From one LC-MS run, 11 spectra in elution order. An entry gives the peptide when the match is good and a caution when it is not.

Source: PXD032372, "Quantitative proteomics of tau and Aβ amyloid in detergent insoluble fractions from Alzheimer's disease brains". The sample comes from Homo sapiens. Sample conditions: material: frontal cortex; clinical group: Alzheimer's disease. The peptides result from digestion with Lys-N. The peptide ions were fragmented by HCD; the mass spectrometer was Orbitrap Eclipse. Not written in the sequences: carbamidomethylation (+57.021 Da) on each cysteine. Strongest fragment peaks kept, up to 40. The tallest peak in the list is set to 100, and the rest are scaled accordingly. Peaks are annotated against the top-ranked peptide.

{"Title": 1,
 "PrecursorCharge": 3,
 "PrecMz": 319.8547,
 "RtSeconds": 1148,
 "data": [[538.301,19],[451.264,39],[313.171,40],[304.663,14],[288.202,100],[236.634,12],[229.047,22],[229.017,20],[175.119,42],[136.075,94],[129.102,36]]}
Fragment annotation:
mz,ion
175.119,y1+
288.202,y2+
451.264,y3+
538.301,y4+
129.102,b2++
136.075,Imm-Y
Peptide matches:
  KKYSYIR [very strong, 98%]
Calculated mass: 956.5444 Da
Share of listed intensity explained: 76%
Measured neutral mass: 956.542 Da

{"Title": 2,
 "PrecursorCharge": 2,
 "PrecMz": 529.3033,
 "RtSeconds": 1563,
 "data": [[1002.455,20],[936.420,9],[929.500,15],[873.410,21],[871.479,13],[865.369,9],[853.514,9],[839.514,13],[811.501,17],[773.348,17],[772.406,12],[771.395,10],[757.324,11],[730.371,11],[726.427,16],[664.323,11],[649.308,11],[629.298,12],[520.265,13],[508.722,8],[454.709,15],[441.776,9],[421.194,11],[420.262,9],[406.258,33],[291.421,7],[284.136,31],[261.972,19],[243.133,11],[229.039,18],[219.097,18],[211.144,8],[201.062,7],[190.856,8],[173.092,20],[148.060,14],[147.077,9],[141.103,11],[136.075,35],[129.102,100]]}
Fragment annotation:
mz,ion
148.060,y1+
219.097,y2+
929.500,y8+
726.427,b6+
839.514,b7+
420.262,b7++
Peptide matches:
  KERLQAIAE [strong, 90%]
Calculated mass: 1056.5928 Da
Share of listed intensity explained: 13%
Measured neutral mass: 1056.592 Da

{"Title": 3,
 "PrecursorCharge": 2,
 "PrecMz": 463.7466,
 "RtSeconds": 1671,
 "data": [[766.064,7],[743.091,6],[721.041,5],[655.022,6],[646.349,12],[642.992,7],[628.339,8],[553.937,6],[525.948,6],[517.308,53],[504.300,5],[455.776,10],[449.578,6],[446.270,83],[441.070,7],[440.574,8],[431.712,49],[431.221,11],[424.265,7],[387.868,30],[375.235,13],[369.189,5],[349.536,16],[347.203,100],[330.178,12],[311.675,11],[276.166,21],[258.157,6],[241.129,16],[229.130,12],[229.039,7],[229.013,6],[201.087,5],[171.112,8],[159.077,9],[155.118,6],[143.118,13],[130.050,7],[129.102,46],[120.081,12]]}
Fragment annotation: nothing assigned
Peptide matches: not identified
Measured neutral mass: 925.479 Da

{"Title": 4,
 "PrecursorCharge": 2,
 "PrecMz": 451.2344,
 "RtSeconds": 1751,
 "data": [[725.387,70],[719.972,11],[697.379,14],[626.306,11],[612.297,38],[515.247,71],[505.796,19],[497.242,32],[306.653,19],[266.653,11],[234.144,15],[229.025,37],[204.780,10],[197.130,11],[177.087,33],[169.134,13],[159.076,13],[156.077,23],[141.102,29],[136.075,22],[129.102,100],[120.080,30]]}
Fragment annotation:
mz,ion
177.087,y2+
515.247,b5+
612.297,b6+
306.653,b6++
725.387,b7+
159.076,y2-H2O+
497.242,b5-H2O+
Peptide matches:
  KEAADPLAS [strong, 85%]
Calculated mass: 900.4553 Da
Share of listed intensity explained: 44%
Measured neutral mass: 900.454 Da

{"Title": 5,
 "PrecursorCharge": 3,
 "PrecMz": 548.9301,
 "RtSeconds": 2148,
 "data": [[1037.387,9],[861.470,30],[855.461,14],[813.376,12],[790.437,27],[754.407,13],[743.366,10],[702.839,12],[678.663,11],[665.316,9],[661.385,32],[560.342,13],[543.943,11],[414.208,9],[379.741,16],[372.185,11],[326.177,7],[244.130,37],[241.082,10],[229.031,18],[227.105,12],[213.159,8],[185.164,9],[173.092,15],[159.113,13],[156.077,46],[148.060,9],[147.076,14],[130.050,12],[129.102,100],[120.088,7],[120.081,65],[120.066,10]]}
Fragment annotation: nothing assigned
Peptide matches: not identified
Measured neutral mass: 1643.768 Da

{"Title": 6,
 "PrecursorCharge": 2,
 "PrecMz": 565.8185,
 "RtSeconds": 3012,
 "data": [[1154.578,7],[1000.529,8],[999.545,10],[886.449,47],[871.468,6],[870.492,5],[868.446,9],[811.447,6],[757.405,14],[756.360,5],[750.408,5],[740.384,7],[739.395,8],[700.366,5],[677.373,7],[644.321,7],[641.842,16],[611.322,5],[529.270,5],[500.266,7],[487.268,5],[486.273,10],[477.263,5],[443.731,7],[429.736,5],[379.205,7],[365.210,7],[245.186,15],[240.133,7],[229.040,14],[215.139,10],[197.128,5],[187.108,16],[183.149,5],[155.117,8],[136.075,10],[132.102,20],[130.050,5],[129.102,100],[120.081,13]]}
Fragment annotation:
mz,ion
132.102,y1+
245.186,y2+
644.321,b5+
757.405,b6+
379.205,b6++
886.449,b7+
443.731,b7++
999.545,b8+
500.266,b8++
240.133,b2-H2O+
739.395,b6-H2O+
740.384,b6-NH3+
868.446,b7-H2O+
Peptide matches:
  KEKEELELL [strong, 90%]
Calculated mass: 1129.6231 Da
Share of listed intensity explained: 36%
Measured neutral mass: 1129.622 Da

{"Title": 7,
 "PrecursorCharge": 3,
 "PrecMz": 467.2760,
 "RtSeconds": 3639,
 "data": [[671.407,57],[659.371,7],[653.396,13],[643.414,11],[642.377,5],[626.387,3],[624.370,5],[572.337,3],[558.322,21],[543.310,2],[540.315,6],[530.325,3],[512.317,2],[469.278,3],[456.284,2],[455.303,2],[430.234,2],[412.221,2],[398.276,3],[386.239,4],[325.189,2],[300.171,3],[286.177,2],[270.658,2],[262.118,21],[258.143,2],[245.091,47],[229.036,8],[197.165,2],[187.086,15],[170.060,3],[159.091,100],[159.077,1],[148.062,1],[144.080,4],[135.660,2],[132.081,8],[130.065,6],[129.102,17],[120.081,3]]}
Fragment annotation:
mz,ion
558.322,y5+
671.407,y6+
129.102,b2++
386.239,b3+
258.143,b4++
Peptide matches:
  KKEELTLVNNVL [very weak, 35%]
Measured neutral mass: 1398.806 Da

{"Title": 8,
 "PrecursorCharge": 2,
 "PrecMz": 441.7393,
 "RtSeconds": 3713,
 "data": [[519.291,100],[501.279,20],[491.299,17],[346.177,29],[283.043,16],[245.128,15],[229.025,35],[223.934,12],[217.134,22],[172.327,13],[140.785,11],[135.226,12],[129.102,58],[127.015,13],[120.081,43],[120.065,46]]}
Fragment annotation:
mz,ion
120.065,y1+
519.291,b5+
346.177,y3-H2O+
501.279,b5-H2O+
491.299,a5+
217.134,int. PF-CO
245.128,int. PF
120.081,Imm-F
Peptide matches:
  KFGSVPFT [moderate, 80%]
Measured neutral mass: 881.464 Da

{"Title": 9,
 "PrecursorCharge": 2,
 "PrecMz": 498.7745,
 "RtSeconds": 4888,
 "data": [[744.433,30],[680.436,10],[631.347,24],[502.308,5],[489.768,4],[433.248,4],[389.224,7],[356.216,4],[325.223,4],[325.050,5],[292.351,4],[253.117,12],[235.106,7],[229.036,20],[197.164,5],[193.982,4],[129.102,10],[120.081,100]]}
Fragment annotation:
mz,ion
253.117,y2+
389.224,b3+
502.308,b4+
631.347,b5+
744.433,b6+
235.106,y2-H2O+
325.223,b3-CH4SO+
680.436,b6-CH4SO+
489.768,p-H2O++
356.216,int. ILE
120.081,Imm-F
Peptide matches:
  KM[Oxidation]ILELFS [strong, 95%]
Calculated mass: 995.5362 Da
Share of listed intensity explained: 80%
Measured neutral mass: 995.534 Da

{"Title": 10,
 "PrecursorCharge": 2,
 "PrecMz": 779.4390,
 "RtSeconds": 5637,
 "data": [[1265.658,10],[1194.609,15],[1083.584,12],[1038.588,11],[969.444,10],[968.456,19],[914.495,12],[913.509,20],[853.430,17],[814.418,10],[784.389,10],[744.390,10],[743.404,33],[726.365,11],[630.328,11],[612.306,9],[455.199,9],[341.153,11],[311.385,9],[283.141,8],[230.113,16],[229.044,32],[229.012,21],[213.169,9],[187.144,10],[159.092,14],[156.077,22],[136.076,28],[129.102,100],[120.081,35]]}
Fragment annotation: nothing assigned
Peptide matches: none found
Measured neutral mass: 1556.863 Da

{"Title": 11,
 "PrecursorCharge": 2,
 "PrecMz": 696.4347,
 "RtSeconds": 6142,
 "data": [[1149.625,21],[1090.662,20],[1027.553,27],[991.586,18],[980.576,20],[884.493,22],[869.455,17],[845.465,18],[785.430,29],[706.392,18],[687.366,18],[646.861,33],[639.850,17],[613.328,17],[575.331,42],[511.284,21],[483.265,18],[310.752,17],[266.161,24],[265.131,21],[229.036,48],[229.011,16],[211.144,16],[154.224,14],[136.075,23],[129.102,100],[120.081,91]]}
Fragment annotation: nothing assigned
Peptide matches: no confident match
Measured neutral mass: 1390.855 Da